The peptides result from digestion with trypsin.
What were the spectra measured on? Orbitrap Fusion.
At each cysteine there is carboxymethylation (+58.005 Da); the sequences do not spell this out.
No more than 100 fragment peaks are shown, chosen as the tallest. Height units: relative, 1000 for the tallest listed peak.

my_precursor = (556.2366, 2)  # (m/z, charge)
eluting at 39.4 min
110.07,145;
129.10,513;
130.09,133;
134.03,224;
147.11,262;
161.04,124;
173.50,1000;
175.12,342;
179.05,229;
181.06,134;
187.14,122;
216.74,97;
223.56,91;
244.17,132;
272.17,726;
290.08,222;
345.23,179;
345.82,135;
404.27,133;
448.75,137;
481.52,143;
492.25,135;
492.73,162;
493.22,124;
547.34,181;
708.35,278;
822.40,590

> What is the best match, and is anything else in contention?
CQNCFKPR, very strong, 99%

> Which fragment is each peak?
134.03: a1
175.12: y1
272.17: y2
290.08: b2
547.34: y4
708.35: y5
822.40: y6